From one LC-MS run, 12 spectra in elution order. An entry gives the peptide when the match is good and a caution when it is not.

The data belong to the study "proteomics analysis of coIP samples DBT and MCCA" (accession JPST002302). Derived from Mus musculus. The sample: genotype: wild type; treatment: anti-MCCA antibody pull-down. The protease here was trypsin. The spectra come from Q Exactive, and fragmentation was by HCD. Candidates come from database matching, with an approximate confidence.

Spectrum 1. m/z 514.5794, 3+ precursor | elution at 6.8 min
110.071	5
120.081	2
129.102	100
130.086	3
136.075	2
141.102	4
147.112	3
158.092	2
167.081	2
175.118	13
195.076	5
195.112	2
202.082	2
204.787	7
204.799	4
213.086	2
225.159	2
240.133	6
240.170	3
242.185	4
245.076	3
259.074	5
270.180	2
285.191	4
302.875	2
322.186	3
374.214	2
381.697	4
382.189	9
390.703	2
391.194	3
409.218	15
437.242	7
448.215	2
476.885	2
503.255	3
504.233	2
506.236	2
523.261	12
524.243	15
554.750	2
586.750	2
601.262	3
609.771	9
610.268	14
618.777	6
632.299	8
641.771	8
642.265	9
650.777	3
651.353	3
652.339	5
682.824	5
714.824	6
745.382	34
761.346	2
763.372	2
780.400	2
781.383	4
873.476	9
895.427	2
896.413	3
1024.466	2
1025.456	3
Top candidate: LKQM[+15.9949]EDEKN[+0.9840]SFR
Certainty: 0.98
Close rivals: nothing close
Matched intensity: 32% | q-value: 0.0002 | From protein: Myosin-9 (Myh9, Q8VDD5) | Measured neutral mass: 1540.716 Da | Order not shown by the fragments: none
Interpreted peaks:
m/z 120.081: immonium F
m/z 158.092: y1-NH3
m/z 175.118: y1
m/z 225.159: b2-NH3
m/z 242.185: b2
m/z 322.186: y2
m/z 382.189: y6-H2O 2+
m/z 391.194: y6 2+
m/z 409.218: y3
m/z 476.885: y11 3+
m/z 506.236: y4-H2O
m/z 524.243: y4
m/z 554.750: y9-CH4SO 2+
m/z 586.750: y9 2+
m/z 618.777: y10-CH4SO 2+
m/z 641.771: y10-H2O 2+
m/z 642.265: y10-NH3 2+
m/z 650.777: y10 2+
m/z 652.339: y5
m/z 682.824: y11-CH4SO 2+
m/z 714.824: y11 2+
m/z 761.346: b6
m/z 763.372: y6-H2O
m/z 781.383: y6
m/z 896.413: y7
m/z 1025.456: y8

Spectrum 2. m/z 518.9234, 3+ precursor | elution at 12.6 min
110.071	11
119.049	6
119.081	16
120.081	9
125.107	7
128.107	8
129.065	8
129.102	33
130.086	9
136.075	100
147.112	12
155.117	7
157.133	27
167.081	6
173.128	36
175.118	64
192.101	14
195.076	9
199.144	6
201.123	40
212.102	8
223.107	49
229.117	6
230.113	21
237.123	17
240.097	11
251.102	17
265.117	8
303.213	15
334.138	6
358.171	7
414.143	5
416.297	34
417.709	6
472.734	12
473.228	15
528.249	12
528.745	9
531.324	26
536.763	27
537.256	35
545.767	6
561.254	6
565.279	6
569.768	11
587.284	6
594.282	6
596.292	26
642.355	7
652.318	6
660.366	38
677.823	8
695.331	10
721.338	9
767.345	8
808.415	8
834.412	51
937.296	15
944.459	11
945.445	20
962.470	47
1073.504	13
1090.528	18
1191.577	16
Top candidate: unassigned
Measured neutral mass: 1553.748 Da

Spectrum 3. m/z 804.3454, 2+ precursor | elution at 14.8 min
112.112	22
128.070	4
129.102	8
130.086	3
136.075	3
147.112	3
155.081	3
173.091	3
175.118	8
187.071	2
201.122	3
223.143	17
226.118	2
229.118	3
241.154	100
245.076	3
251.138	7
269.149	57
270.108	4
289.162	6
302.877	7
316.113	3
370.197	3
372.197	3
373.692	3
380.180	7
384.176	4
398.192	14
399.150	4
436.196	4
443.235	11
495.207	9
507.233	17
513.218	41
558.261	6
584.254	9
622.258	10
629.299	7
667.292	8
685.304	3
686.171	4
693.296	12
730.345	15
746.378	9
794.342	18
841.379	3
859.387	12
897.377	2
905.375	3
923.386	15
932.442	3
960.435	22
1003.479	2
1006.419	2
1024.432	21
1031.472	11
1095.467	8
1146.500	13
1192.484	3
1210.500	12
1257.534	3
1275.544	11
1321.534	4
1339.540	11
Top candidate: [+26.0157]-ELEDATETADAM[+15.9949]NR
Certainty: 0.85
Close rivals: nothing close
Matched intensity: 83% | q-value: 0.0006 | From protein: Myosin-9 (Myh9, Q8VDD5) | Measured neutral mass: 1606.676 Da | Order not shown by the fragments: E1-L2
Interpreted peaks:
m/z 128.070: a1
m/z 155.081: int AT-H2O
m/z 173.091: int AT
m/z 175.118: y1
m/z 187.071: int DA
m/z 241.154: a2
m/z 245.076: int ED
m/z 251.138: b2-H2O
m/z 269.149: b2
m/z 289.162: y2
m/z 316.113: int EDA
m/z 370.197: a3
m/z 372.197: y3-CH4SO
m/z 380.180: b3-H2O
m/z 398.192: b3
m/z 436.196: y3
m/z 443.235: y4-CH4SO
m/z 495.207: b4-H2O
m/z 507.233: y4
m/z 513.218: b4
m/z 558.261: y5-CH4SO
m/z 584.254: b5
m/z 622.258: y5
m/z 629.299: y6-CH4SO
m/z 667.292: b6-H2O
m/z 685.304: b6
m/z 693.296: y6
m/z 730.345: y7-CH4SO
m/z 794.342: y7
m/z 859.387: y8-CH4SO
m/z 897.377: b8-H2O
m/z 905.375: y8-H2O
m/z 923.386: y8
m/z 960.435: y9-CH4SO
m/z 1006.419: y9-H2O
m/z 1024.432: y9
m/z 1031.472: y10-CH4SO
m/z 1095.467: y10
m/z 1146.500: y11-CH4SO
m/z 1192.484: y11-H2O
m/z 1210.500: y11
m/z 1275.544: y12-CH4SO
m/z 1321.534: y12-H2O
m/z 1339.540: y12

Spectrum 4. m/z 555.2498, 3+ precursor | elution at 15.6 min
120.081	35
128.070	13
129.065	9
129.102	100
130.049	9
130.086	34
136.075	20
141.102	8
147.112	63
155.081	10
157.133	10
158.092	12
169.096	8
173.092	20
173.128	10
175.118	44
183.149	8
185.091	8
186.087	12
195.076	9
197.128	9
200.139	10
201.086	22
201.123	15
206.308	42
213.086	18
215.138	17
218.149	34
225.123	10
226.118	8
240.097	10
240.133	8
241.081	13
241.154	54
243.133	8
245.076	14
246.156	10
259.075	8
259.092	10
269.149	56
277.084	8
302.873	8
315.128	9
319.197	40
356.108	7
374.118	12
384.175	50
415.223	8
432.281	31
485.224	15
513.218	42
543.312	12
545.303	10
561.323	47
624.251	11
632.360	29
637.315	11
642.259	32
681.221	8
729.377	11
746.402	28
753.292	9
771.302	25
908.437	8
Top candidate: [+26.0157]-LEDEEEM[+15.9949]NAELTAK
Certainty: 0.90
Close rivals: nothing close
Matched intensity: 74% | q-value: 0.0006 | Measured neutral mass: 1662.728 Da | Order not shown by the fragments: L1-E2
Interpreted peaks:
m/z 129.102: y1-H2O
m/z 130.086: y1-NH3
m/z 147.112: y1
m/z 155.081: int TA-H2O
m/z 158.092: int NA-CO
m/z 173.092: int TA
m/z 186.087: int NA
m/z 197.128: int LT-H2O
m/z 200.139: y2-H2O
m/z 201.086: int AE
m/z 201.123: y2-NH3
m/z 215.138: int LT
m/z 218.149: y2
m/z 225.123: int EL-H2O
m/z 241.081: int EE-H2O
m/z 241.154: a2
m/z 243.133: int EL
m/z 245.076: int ED
m/z 259.075: int EM[+15.9949]-H2O
m/z 259.092: int EE
m/z 269.149: b2
m/z 277.084: int EM[+15.9949]
m/z 315.128: int NAE
m/z 319.197: y3
m/z 356.108: int EDE-H2O
m/z 374.118: int EDE
m/z 384.175: b3
m/z 432.281: y4
m/z 485.224: a4
m/z 513.218: b4
m/z 543.312: y5-H2O
m/z 561.323: y5
m/z 624.251: b5-H2O
m/z 632.360: y6
m/z 642.259: b5
m/z 729.377: y7-NH3
m/z 746.402: y7
m/z 753.292: b6-H2O
m/z 771.302: b6

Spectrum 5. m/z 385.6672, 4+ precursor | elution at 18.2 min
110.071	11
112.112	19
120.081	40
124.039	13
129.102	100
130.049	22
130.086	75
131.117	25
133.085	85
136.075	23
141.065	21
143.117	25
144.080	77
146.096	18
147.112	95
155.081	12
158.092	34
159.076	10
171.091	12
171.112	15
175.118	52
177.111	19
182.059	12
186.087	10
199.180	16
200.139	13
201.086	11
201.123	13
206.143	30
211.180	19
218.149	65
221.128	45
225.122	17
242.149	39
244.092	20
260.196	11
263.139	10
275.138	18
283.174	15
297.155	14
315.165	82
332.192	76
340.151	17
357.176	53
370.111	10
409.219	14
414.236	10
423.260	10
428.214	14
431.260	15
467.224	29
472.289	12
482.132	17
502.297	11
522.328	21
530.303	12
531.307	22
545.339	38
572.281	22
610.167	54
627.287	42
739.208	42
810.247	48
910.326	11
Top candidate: LQDAEEAVEAVNAK with an iron(III) ion in place of three protons (+52.911 Da); the site is not settled
Certainty: 0.90
Close rivals: nothing close
Measured neutral mass: 1538.640 Da
Interpreted peaks:
m/z 129.102: y1-H2O
m/z 130.086: y1-NH3
m/z 147.112: y1
m/z 200.139: y2-H2O
m/z 201.123: y2-NH3
m/z 218.149: y2
m/z 225.122: b2-NH3
m/z 242.149: b2
m/z 315.165: y3-NH3
m/z 332.192: y3
m/z 340.151: b3-NH3
m/z 357.176: b3
m/z 414.236: y4-NH3
m/z 428.214: b4
m/z 431.260: y4
m/z 502.297: y5
m/z 610.167: b5
m/z 739.208: b6
m/z 810.247: b7

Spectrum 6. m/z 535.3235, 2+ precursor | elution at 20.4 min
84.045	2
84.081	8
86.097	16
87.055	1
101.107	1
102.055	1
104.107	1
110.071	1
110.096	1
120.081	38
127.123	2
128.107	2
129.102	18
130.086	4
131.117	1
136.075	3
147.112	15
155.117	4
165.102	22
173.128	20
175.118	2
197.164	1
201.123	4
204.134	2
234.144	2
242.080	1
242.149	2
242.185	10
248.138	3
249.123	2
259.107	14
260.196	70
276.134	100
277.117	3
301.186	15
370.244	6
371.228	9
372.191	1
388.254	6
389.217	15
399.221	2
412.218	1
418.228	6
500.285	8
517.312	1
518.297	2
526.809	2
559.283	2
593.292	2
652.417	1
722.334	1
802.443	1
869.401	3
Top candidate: unknown
Measured neutral mass: 1068.632 Da

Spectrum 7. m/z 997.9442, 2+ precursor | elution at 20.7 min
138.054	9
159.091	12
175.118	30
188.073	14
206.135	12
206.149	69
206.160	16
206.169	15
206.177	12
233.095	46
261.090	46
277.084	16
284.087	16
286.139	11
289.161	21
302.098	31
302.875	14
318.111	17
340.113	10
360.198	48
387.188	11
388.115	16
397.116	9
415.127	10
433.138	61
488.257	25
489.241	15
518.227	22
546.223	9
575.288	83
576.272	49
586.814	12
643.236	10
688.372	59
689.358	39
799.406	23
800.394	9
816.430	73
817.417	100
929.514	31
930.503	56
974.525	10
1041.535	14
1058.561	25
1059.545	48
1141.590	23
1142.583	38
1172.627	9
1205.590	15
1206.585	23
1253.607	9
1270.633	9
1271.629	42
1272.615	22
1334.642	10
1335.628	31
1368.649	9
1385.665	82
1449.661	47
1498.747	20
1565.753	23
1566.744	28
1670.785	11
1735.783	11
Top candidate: MEGDLNEM[+15.9949]EIQLSQ[+0.9840]ANR
Certainty: 0.45
Close rivals: MEGDLNEM[+15.9949]EIQ[+0.9840]LSQANR - 0.25; MEGDLN[+0.9840]EM[+15.9949]EIQLSQANR - 0.20
Measured neutral mass: 1993.874 Da
Interpreted peaks, assuming the first:
m/z 175.118: y1
m/z 233.095: a2
m/z 261.090: b2
m/z 277.084: int EM[+15.9949]
m/z 284.087: int EGD-H2O
m/z 286.139: int GDL
m/z 289.161: y2
m/z 302.098: int EGD
m/z 318.111: b3
m/z 360.198: y3
m/z 415.127: b4-H2O
m/z 433.138: b4
m/z 489.241: y4
m/z 518.227: a5
m/z 546.223: b5
m/z 576.272: y5
m/z 643.236: b6-NH3
m/z 689.358: y6
m/z 799.406: y7-H2O
m/z 800.394: y7-NH3
m/z 817.417: y7
m/z 930.503: y8
m/z 1041.535: y9-H2O
m/z 1059.545: y9
m/z 1142.583: y10-CH4SO
m/z 1206.585: y10
m/z 1271.629: y11-CH4SO
m/z 1335.628: y11
m/z 1385.665: y12-CH4SO
m/z 1449.661: y12
m/z 1498.747: y13-CH4SO
m/z 1670.785: y15-CH4SO

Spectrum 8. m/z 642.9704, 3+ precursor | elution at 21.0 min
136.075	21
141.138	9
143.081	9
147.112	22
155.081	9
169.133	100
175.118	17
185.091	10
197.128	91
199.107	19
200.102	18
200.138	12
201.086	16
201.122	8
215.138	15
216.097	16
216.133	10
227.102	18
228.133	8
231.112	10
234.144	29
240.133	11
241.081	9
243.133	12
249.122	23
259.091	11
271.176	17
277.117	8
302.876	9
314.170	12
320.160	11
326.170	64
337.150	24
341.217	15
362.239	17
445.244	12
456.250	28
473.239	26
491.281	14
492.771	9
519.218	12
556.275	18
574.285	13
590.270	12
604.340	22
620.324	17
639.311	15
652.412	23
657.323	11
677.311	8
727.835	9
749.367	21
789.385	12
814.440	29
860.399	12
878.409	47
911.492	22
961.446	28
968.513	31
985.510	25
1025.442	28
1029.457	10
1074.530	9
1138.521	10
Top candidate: [+26.0157]-VAEFTTNLM[+15.9949]EEEEKSK
Certainty: 0.90
Close rivals: nothing close
Matched intensity: 59% | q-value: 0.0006 | From protein: Myosin-9 (Myh9, Q8VDD5) | Measured neutral mass: 1925.889 Da | Order not shown by the fragments: V1-A2, T6-N7
Interpreted peaks:
m/z 147.112: y1
m/z 169.133: a2
m/z 197.128: b2
m/z 200.138: int NL-CO
m/z 201.086: int AE
m/z 216.097: int TN
m/z 216.133: y2-H2O
m/z 228.133: int NL
m/z 231.112: int FT-H2O
m/z 234.144: y2
m/z 241.081: int EE-H2O
m/z 249.122: int FT
m/z 259.091: int EE
m/z 277.117: int EF
m/z 326.170: b3
m/z 362.239: y3
m/z 445.244: a4
m/z 473.239: b4
m/z 491.281: y4
m/z 556.275: b5-H2O
m/z 574.285: b5
m/z 620.324: y5
m/z 657.323: b6-H2O
m/z 677.311: y11 2+
m/z 727.835: y12 2+
m/z 749.367: y6
m/z 860.399: y7-H2O
m/z 878.409: y7
m/z 961.446: y8-CH4SO
m/z 1025.442: y8
m/z 1074.530: y9-CH4SO
m/z 1138.521: y9

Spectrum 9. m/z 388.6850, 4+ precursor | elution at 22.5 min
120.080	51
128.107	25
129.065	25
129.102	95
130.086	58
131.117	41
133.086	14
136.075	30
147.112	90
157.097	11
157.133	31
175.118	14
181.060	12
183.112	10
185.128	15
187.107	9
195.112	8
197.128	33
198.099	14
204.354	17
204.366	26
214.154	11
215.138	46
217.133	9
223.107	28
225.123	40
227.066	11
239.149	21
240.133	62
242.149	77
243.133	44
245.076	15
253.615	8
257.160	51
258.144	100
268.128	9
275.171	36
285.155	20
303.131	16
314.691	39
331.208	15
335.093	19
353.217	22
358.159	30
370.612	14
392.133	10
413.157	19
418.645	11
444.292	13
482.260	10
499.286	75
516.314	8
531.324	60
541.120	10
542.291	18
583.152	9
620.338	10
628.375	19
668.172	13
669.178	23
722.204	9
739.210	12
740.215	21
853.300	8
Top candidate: IEDEQALALQLQK with an iron(III) ion in place of three protons (+52.911 Da) (unlocalised)
Certainty: 0.90
Close rivals: nothing close
From protein: Myosin-6 (Myh6, Q02566) | Measured neutral mass: 1550.711 Da
Interpreted peaks:
m/z 129.102: y1-H2O
m/z 130.086: y1-NH3
m/z 147.112: y1
m/z 215.138: a2
m/z 225.123: b2-H2O
m/z 243.133: b2
m/z 257.160: y2-H2O
m/z 258.144: y2-NH3
m/z 275.171: y2
m/z 358.159: b3
m/z 499.286: y4-NH3
m/z 516.314: y4
m/z 668.172: b5
m/z 739.210: b6

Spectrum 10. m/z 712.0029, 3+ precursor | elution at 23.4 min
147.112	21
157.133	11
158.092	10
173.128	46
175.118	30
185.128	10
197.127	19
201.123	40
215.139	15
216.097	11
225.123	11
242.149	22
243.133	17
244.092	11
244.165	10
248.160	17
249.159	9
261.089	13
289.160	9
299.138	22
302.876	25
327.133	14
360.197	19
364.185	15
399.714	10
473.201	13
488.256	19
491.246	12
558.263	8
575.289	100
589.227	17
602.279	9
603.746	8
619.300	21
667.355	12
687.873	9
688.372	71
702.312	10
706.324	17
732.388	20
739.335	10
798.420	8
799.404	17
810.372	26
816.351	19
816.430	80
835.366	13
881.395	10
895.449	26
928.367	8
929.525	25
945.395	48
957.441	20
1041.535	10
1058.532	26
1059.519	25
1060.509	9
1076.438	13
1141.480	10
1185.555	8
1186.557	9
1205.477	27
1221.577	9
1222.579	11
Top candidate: [+27.9949]-KMEGDLNEMEIQLSQANR
Certainty: 0.50
Close rivals: K[+27.9949]MEGDLNEMEIQLSQANR - 0.10
Measured neutral mass: 2132.987 Da
Interpreted peaks, assuming the first:
m/z 158.092: y1-NH3
m/z 173.128: int LS-CO
m/z 175.118: y1
m/z 201.123: int LS
m/z 215.139: int EI-CO
m/z 216.097: int SQ
m/z 225.123: int EI-H2O
m/z 242.149: int IQ
m/z 243.133: int EI
m/z 244.092: int NE
m/z 261.089: int ME
m/z 289.160: y2
m/z 360.197: y3
m/z 399.714: y7-H2O 2+
m/z 473.201: b8 2+
m/z 488.256: y4
m/z 558.263: y5-NH3
m/z 575.289: y5
m/z 589.227: b5
m/z 688.372: y6
m/z 702.312: b6
m/z 706.324: precursor-NH3 3+
m/z 798.420: y7-H2O
m/z 799.404: y7-NH3
m/z 816.351: b7
m/z 816.430: y7
m/z 928.367: b8-NH3
m/z 945.395: b8
m/z 1041.535: y9-NH3
m/z 1076.438: b9
m/z 1205.477: b10

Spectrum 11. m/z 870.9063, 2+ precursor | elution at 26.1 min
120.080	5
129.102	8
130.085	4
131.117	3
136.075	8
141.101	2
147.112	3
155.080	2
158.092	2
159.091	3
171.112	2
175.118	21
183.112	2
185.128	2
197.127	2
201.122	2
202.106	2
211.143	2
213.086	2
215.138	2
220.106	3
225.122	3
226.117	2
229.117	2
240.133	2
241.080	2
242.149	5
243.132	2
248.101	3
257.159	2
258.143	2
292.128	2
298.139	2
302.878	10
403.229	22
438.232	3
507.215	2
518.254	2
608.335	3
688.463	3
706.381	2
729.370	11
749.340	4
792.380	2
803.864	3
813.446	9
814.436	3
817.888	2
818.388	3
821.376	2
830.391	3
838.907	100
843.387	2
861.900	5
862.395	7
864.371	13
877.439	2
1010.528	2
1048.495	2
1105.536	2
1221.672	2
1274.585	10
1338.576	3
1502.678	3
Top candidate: LQNEIEDLM[+15.9949]VDVER, carrying a sodium ion in place of a proton (+21.982 Da) at an undetermined site
Certainty: 0.90
Close rivals: nothing close
Measured neutral mass: 1739.798 Da
Interpreted peaks:
m/z 158.092: y1-NH3
m/z 175.118: y1
m/z 225.122: b2-NH3
m/z 242.149: b2
m/z 403.229: y3
m/z 507.215: b4
m/z 518.254: y4
m/z 749.340: b6
m/z 813.446: y7-CH4SO
m/z 838.907: precursor-CH4SO 2+
m/z 861.900: precursor-H2O 2+
m/z 862.395: precursor-NH3 2+
m/z 864.371: b7
m/z 877.439: y7
m/z 1274.585: b11-CH4SO
m/z 1338.576: b11

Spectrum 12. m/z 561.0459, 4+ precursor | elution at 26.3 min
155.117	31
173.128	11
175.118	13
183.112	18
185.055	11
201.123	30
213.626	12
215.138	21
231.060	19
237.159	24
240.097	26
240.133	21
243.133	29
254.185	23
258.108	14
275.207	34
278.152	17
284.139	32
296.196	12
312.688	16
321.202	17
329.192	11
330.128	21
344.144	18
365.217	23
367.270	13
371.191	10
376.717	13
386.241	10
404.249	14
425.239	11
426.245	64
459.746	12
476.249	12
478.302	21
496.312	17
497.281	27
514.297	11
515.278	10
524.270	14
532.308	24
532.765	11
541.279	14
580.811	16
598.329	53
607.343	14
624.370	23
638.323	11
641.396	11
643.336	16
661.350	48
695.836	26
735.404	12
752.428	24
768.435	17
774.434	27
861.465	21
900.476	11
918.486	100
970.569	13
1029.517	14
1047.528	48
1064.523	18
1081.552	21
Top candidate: [+26.0157]-VKLEQQVDDLEGSLEQEKK
Certainty: 0.90
Close rivals: nothing close
Matched intensity: 70% | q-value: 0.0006 | Measured neutral mass: 2240.154 Da | Order not shown by the fragments: V1-K2
Interpreted peaks:
m/z 173.128: int SL-CO
m/z 183.112: int SL-H2O
m/z 201.123: int SL
m/z 215.138: int LE-CO
m/z 231.060: int DD
m/z 237.159: b2-NH3
m/z 240.097: int EQ-H2O
m/z 243.133: int LE
m/z 254.185: b2
m/z 258.108: int EQ
m/z 275.207: y2
m/z 312.688: b5 2+
m/z 330.128: int VDD
m/z 344.144: int DDL
m/z 367.270: b3
m/z 371.191: int LEQ
m/z 376.717: b6 2+
m/z 386.241: y3-H2O
m/z 404.249: y3
m/z 459.746: y8 2+
m/z 478.302: b4-H2O
m/z 496.312: b4
m/z 514.297: y4-H2O
m/z 515.278: y4-NH3
m/z 524.270: y9 2+
m/z 532.308: y4
m/z 532.765: b9-NH3 2+
m/z 541.279: b9 2+
m/z 580.811: y10 2+
m/z 607.343: b5-NH3
m/z 624.370: b5
m/z 638.323: y11 2+
m/z 643.336: y5-H2O
m/z 661.350: y5
m/z 695.836: y12 2+
m/z 735.404: b6-NH3
m/z 752.428: b6
m/z 774.434: y6
m/z 861.465: y7
m/z 900.476: y8-H2O
m/z 918.486: y8
m/z 1029.517: y9-H2O
m/z 1047.528: y9
m/z 1064.523: b9-NH3
m/z 1081.552: b9